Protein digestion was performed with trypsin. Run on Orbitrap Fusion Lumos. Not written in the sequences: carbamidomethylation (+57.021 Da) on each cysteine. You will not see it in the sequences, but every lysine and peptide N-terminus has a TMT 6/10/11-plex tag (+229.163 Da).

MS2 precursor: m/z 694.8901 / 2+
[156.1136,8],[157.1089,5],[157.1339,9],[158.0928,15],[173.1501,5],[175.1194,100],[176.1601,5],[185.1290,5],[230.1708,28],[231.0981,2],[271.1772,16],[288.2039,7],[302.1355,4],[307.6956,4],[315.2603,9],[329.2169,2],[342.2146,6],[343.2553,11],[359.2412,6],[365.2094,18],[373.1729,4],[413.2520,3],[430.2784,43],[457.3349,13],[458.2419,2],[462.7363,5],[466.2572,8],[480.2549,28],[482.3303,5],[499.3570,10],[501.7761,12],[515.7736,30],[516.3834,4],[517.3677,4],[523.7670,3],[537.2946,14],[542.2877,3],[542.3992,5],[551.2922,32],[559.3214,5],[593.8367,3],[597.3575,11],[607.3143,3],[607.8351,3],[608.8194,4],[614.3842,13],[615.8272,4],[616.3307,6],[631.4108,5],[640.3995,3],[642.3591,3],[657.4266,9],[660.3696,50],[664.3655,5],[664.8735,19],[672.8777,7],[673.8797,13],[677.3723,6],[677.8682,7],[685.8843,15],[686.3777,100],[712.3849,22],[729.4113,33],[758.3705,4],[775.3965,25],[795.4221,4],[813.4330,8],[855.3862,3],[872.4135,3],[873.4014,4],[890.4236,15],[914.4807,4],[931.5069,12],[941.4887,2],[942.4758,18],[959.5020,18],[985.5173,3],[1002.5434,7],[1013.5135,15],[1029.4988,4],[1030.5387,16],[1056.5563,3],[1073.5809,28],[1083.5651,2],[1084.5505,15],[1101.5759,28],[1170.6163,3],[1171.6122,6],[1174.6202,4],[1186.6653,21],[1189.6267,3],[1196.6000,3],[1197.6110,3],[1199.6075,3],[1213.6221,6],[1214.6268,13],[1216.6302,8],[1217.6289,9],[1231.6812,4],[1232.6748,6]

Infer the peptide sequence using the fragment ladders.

The precursor at m/z 694.8901 with charge 2+ has a neutral mass of 1387.766 Da.

The y ions, taken from the C-terminus, build up from water plus a proton (19.018):
y1 175.1194: +156.1016 = R
y2 288.2039: +113.0845 = L/I
y3 359.2412: +71.0373 = A
y4 430.2784: +71.0372 = A
y5 559.3214: +129.0430 = E
y6 660.3696: +101.0482 = T
y7 775.3965: +115.0269 = D
y8 890.4236: +115.0271 = D
Step from the last y ion to MH+: 498.35 = a gap that fits L/I + R, after taking off the terminal +229.16 (order open)

b ladder from the N-terminus, baseline proton = 1.007:
b1 343.2553: +342.2480 = L/I with the terminal +229.16
b2 499.3570: +156.1017 = R
b3 614.3842: +115.0272 = D
b4 729.4113: +115.0271 = D
b6 959.5020: +230.0907 = a gap that fits E + T, or M + V (order open)
b7 1030.5387: +71.0367 = A
b8 1101.5759: +71.0372 = A
Remaining mass between the last b ion and MH+ - H2O: 269.19 = a gap that fits L/I + R (order open)

Matched peptide: LRDDTEAAIR. Calculated mass: 1387.762 Da. Telling L from I takes more than these masses.

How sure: very strong, 99%
Interpreted peaks: 157.1089 = y1-18, 157.1339 = int AI-28, 158.0928 = y1-17, 175.1194 = y1, 185.1290 = int AI, 230.1708 = intact tag, 231.0981 = int TE, 271.1772 = y2-17, 288.2039 = y2, 302.1355 = int TEA, 315.2603 = a1, 342.2146 = y3-17, 343.2553 = b1, 359.2412 = y3, 373.1729 = int TEAA, 413.2520 = y4-17, 430.2784 = y4, 480.2549 = b6(2+), 482.3303 = b2-17, 499.3570 = b2, 515.7736 = b7(2+), 523.7670 = y9(2+), 551.2922 = b8(2+), 559.3214 = y5, 597.3575 = b3-17, 607.8351 = b9(2+), 614.3842 = b3, 642.3591 = y6-18, 660.3696 = y6, 685.8843 = prec-18(2+), 686.3777 = prec-17(2+), 712.3849 = b4-17, 729.4113 = b4, 758.3705 = y7-17, 775.3965 = y7, 813.4330 = b5-17, 872.4135 = y8-18, 873.4014 = y8-17, 890.4236 = y8, 931.5069 = a6, 941.4887 = b6-18, 942.4758 = b6-17, 959.5020 = b6, 1002.5434 = a7, 1013.5135 = b7-17, 1029.4988 = y9-17, 1030.5387 = b7, 1073.5809 = a8, 1083.5651 = b8-18, 1084.5505 = b8-17, 1101.5759 = b8